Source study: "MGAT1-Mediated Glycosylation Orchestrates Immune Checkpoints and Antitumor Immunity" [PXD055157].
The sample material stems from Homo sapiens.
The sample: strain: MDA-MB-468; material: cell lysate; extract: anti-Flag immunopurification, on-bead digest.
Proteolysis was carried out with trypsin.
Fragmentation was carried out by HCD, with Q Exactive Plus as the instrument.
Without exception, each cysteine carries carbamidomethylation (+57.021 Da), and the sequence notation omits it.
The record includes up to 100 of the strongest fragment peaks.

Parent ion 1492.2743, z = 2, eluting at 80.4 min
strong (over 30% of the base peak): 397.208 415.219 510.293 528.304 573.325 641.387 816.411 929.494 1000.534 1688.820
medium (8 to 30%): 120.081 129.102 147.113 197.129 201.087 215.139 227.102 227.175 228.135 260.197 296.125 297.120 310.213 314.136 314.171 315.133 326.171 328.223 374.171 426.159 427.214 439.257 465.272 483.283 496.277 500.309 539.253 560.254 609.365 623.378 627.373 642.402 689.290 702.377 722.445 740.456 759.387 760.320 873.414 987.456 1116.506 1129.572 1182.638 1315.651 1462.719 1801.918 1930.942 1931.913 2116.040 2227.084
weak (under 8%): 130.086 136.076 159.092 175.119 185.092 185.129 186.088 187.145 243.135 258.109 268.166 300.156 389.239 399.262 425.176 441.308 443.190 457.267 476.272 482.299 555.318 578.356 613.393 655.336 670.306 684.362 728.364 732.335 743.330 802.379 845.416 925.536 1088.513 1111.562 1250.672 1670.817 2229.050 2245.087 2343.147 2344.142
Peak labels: 147.113 y1 +K, 260.197 y2 +I, 389.239 y3 +E, 476.272 y4 +S, 573.325 y5 +P, 759.387 y7 +GE, 816.411 y8 +G, 929.494 y9 +L, 1000.534 y10 +A, 1129.572 y11 +E, 1315.651 y12 +W, 1462.719 y13 +F, 1688.820 y15 +PE, 1801.918 y16 +L, 1930.942 y17 +E, 2116.040 y19 +GQ, 2343.147 y21 +VQ, 201.087 b2 +AE, 314.171 b3 +I, 415.219 b4 +T, 528.304 b5 +L, 641.387 b6 +L, 740.456 b7 +V, 925.536 b9 +QG, 1182.638 b11 +QE, 129.102 y1-H2O, 130.086 y1-NH3, 555.318 y5-H2O, 684.362 y6-H2O, 1111.562 y11-H2O, 1670.817 y15-H2O, 397.208 b4-H2O, 510.293 b5-H2O, 623.378 b6-H2O, 722.445 b7-H2O, 500.309 a5, 613.393 a6, 185.092 internal-PS, 185.129 internal-AL, 186.088 internal-QG, 187.145 internal-IT-CO, 197.129 internal-IT-H2O, 215.139 internal-IT, 227.102 internal-PE, 227.175 internal-LL, 228.135 internal-VQ, 243.135 internal-EI, 258.109 internal-QE, 296.125 internal-EPS-H2O, 297.120 internal-GQE-H2O, 310.213 internal-ITL-H2O, 314.136 internal-EPS, 315.133 internal-GQE, 328.223 internal-ITL, 374.171 internal-PEF, 441.308 internal-ITLL, 443.190 internal-QGQE, 457.267 internal-EITL, 560.254 internal-PEFW, 689.290 internal-PEFWE, 120.081 F immonium, 159.092 W immonium, 2344.142 y21+i
Peptide call: AEITLLVQGQELPEFWEALGGEPSEIK
Probability: 99%
Formula: C136H211N31O44
Precursor error: +3.8 ppm
Share of listed intensity explained: 77%
Residues whose order the peaks leave open: A1-E2, P13-E14, G21-E22